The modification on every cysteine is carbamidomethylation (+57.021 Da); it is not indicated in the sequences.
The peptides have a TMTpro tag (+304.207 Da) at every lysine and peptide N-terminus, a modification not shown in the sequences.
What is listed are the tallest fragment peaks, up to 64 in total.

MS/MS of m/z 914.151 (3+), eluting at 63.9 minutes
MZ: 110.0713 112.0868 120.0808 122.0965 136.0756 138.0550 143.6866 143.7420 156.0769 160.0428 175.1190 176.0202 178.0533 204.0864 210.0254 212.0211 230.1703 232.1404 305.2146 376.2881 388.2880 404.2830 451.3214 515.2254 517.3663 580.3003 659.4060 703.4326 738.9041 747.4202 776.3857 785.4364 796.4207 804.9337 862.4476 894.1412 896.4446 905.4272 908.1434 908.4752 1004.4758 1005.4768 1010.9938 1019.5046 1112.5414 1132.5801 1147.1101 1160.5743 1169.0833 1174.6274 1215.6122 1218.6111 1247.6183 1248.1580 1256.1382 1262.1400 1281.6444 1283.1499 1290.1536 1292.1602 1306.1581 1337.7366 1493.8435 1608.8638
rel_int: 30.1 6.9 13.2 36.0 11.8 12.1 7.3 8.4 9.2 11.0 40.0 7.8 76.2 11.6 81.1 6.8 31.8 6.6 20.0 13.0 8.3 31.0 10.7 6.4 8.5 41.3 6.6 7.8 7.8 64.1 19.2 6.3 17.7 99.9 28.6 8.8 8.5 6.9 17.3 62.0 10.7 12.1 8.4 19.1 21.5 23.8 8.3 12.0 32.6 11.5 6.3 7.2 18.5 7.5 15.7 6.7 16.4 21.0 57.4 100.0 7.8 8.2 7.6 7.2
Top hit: VIGENAEDDRKECWVVGR
Match probability: 0.99
Modified residues: only the fixed ones
Calculated monoisotopic mass: 2739.4259 Da
Backbone bonds with an ion: 11 of 17
Protein match: Valine--tRNA ligase, mitochondrial (Vars2, Q3U2A8)
Organism: Mus musculus
Neutral mass: 2739.431 Da
Peaks accounted for: 175.1190: y1 +R, 232.1404: y2 +G, 776.3857: y6, 905.4272: y7 +E, 1337.7366: y8 +K, 1493.8435: y9 +R, 747.4202: y9^2, 1608.8638: y10 +D, 804.9337: y10^2, 862.4476: y11^2 +D, 1019.5046: y14^2 +NAE, 1112.5414: y16^2 +GE, 1169.0833: y17^2 +I, 404.2830: b1 +V, 517.3663: b2 +I, 703.4326: b4 +GE, 1132.5801: b8, 1247.6183: b9 +D, 738.9041: y9-NH3^2, 796.4207: y10-NH3^2, 1010.9938: y14-NH3^2, 1160.5743: y17-NH3^2, 376.2881: a1, 908.1434: precursor-H2O^3, 908.4752: precursor-NH3^3, 112.0868: imm(R-NH3), 305.2146: whole tag

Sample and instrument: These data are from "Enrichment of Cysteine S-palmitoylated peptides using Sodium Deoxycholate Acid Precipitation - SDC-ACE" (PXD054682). Species in the dataset: Acyrthosiphon pisum and Mus musculus. Sample conditions: material: tissue membrane protein fraction (pooled TMT mix of six tissues); tmt channels: kidney, heart, brain, liver, brown adipose tissue, white adipose tissue (2 replicates each), tissue mixture; extract: SDC-ACE enriched de-palmitoylated peptides; method: TMTpro labelling, high pH RP fractionation, Orbitrap Exploris 480, HCD; fraction: high pH fraction 04. The proteins underwent trypsin digestion. Fragmentation used: HCD.